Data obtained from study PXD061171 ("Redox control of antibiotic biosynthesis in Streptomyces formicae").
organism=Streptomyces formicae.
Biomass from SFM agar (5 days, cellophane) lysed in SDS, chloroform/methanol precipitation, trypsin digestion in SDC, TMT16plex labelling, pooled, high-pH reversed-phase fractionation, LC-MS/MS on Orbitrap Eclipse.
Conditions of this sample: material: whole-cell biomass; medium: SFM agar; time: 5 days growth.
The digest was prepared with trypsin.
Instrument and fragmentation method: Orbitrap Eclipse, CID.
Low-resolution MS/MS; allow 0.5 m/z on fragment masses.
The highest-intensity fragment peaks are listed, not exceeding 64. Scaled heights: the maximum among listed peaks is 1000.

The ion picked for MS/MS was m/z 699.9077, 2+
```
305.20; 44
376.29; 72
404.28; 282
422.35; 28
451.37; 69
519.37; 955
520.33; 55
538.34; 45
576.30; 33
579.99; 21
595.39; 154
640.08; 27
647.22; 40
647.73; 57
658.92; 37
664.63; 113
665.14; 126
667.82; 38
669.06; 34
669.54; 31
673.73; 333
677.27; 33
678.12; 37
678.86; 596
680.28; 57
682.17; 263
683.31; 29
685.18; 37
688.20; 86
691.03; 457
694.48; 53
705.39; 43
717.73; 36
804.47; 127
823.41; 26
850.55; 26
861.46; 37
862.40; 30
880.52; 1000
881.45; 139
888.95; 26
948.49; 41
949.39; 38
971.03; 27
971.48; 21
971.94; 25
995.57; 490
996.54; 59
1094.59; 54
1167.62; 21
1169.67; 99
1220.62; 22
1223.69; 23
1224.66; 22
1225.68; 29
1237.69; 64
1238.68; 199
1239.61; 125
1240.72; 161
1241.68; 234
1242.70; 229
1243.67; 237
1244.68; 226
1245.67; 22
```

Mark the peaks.
376.29 [a(1)], 404.28 [b(1)], 451.37 [y(1)], 519.37 [b(2)], 538.34 [y(2)], 576.30 [b(3)], 595.39 [y(3)], 691.03 [precursor-H2O^2], 694.48 [y(4)], 705.39 [b(4)], 804.47 [b(5)], 823.41 [y(5)], 861.46 [b(6)], 880.52 [y(6)], 881.45 [y(6) iso1], 948.49 [b(7)], 995.57 [y(7)], 996.54 [y(7) iso1]

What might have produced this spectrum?
#1 (+304.21)-VDGEVGSK(+304.21) [99%]

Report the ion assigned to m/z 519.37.
That peak, m/z 519.37, is b(2): the first 2 residues (VD), charge 1+.

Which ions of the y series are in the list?
y1, y2, y3, y4, y5, y6 and y7.